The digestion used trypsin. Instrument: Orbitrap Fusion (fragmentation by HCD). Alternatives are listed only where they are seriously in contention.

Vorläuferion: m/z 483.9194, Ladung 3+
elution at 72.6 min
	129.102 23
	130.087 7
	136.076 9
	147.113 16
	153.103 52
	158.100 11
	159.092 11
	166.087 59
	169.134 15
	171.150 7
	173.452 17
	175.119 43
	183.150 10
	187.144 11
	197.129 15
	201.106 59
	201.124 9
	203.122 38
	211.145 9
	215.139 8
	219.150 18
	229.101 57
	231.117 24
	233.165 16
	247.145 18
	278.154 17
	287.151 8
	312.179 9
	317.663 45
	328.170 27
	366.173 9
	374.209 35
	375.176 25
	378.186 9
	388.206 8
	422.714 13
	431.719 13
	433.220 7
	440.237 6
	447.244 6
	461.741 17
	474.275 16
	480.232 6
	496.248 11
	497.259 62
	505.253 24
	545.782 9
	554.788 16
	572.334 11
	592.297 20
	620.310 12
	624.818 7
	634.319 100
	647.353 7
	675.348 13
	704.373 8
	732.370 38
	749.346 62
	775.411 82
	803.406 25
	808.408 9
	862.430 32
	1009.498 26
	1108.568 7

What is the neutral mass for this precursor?
The calculation (m/z − 1.00728) × 3 returns 1448.736 Da.

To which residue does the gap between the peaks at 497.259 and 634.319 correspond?
Difference 137.060, in line with histidine (H) (residue mass 137.059).

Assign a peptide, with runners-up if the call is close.
IPMVFLN[Deamidated]HGQHR
Confidence in the match: 0.99
Lower-ranked matches: -

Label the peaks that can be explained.
175.119: y1+
183.150: a2+
211.145: b2+
312.179: y2+
317.663: y5++
328.170: PMV internal
375.176: y6++
378.186: MVF internal
431.719: y7++
440.237: y3+
480.232: y4-NH3+
497.259: y4+
505.253: y8++
554.788: y9++
620.310: y10++
634.319: y5+
749.346: y6+
862.430: y7+
1009.498: y8+
1108.568: y9+

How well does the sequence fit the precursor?
The deviation from the calculated m/z of 483.9188 is +1.2 ppm.

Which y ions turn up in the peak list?
y1, y2, y3, y4, y5, y6, y7, y8, y9 and y10.

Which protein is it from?
2-hydroxyglutaryl-CoA dehydratase D-component (hgdB, D5RC19), residues 119 to 130.

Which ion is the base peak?
The annotation at m/z 634.319 is y5+, which stands for the last 5 residues (HGQHR), charge 1+.